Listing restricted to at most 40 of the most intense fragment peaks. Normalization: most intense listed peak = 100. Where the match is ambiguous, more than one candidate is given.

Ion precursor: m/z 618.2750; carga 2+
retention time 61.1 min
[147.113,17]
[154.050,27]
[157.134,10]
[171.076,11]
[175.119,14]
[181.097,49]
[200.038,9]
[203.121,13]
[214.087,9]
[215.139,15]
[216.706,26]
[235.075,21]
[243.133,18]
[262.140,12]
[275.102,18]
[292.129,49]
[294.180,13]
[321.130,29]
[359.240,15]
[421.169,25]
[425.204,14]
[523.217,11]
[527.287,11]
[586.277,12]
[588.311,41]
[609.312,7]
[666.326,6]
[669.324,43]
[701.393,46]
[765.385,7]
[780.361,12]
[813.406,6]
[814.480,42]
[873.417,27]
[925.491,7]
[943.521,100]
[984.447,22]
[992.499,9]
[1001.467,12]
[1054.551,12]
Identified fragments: 147.113 y1 +K; 262.140 y2 +D; 425.204 y3 +Y; 669.324 y5 +PF; 873.417 y7 +GF; 1001.467 y8 +Q; 235.075 b2 +SM(ox); 984.447 y8-NH3; 171.076 b2-CH4SO; 586.277 parent-CH4SO^2+
Ranking:
1) SM(ox)QGFPFYDK - 0.99
PTMs: oxidation on M2
Theoretical neutral mass: 1234.5329 Da
Error: +2.1 ppm
Explained intensity: 23%
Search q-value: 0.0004
From protein: U1 small nuclear ribonucleoprotein A (SNRPA, Q2KIR1)
Position in protein: 71-80
Measured neutral mass: 1234.535 Da
Stretches of unproven order: S1-M2, G4-F5, P6-F7

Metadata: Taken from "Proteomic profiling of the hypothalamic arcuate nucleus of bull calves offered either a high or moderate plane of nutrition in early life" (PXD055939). Origin (species): Bos taurus. Protease for the digest: trypsin. Acquisition: HCD on Q Exactive HF.